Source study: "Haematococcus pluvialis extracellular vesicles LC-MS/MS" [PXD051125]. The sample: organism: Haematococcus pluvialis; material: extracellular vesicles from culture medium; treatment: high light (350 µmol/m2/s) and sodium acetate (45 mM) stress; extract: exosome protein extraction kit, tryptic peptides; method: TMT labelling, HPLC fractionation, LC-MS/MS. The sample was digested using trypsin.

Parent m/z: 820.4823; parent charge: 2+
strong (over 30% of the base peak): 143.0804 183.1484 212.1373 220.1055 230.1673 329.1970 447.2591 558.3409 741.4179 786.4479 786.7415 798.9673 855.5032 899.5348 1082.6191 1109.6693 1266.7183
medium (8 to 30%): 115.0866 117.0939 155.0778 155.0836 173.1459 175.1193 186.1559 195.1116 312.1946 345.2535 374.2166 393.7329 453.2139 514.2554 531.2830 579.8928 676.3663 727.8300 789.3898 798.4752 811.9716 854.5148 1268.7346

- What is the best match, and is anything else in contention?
  (tmt)-GSAIVELPITTGPR
Reliability: confident

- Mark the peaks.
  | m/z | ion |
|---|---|
| 175.12 | y1 |
| 230.17 | intact tag |
| 329.20 | y3 |
| 374.22 | b2 |
| 514.26 | y5-NH3 |
| 531.28 | y5 |
| 558.34 | b4 |
| 741.42 | y7 |
| 786.45 | b6 |
| 811.97 | parent-NH3^2 |
| 854.51 | y8 |
| 899.53 | b7 |
| 1082.62 | y10 |
| 1109.67 | b9 |
| 1266.72 | y12 |

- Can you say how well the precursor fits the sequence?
  By calculation the m/z is 820.4827, which means an error of -0.4 ppm.

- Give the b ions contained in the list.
  b2, b4, b6, b7 and b9.

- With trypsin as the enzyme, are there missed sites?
  Zero missed sites.